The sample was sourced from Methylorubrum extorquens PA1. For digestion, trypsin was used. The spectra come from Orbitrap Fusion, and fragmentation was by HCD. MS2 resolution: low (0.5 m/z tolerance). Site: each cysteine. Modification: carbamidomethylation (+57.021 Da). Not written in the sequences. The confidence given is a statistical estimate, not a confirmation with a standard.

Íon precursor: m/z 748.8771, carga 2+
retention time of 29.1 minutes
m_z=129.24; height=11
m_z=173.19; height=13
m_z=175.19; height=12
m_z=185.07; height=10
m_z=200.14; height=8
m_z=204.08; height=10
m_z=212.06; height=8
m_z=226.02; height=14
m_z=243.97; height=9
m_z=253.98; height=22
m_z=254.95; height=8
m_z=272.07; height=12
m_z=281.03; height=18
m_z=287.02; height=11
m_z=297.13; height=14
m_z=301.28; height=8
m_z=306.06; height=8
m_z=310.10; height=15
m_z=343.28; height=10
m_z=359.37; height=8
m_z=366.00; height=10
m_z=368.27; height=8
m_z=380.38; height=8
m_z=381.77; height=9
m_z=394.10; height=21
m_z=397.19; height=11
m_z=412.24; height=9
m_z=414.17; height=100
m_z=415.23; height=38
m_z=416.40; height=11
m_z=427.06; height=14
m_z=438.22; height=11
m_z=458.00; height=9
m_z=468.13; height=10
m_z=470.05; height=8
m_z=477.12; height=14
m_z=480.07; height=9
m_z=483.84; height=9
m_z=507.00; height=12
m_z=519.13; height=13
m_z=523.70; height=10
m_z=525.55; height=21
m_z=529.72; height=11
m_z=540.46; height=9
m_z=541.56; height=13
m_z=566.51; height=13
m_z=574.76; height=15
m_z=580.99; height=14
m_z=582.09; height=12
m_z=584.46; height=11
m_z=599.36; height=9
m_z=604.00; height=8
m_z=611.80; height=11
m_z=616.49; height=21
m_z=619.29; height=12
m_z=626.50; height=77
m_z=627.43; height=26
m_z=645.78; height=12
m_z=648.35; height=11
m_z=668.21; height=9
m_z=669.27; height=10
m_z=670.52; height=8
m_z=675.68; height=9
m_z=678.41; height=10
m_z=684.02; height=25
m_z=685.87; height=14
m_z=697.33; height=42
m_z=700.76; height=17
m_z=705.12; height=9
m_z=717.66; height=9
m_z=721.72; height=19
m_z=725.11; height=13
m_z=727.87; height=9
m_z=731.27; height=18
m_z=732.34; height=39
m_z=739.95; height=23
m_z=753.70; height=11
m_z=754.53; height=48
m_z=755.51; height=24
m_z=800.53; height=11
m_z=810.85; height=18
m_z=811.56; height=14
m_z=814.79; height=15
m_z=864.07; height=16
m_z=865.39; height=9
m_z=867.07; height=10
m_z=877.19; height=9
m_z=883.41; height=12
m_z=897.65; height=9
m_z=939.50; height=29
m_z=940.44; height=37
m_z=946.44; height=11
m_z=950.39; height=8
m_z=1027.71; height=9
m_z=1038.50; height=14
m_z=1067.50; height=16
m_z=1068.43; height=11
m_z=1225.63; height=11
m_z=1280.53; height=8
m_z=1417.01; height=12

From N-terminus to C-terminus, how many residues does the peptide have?
Peptide length = 16 residues.

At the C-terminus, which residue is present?
Arginine (R)

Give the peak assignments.
- y1, 175.19
- y4, 414.17
- y6, 626.50
- y7, 697.33
- y8, 754.53
- y10, 939.50
- y11, 1067.50
- y13, 1225.63
- b3, 272.07
- b4, 359.37
- b9, 800.53
- y4-NH3, 397.19
- b5-H2O, 412.24
- b11-H2O, 950.39
- precursor-H2O(2+), 739.95
- y4 M+1, 415.23
- y6 M+1, 627.43
- y8 M+1, 755.51
- y11 M+1, 1068.43

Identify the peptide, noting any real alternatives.
ASISAQGQGAPDPAAR (0.99)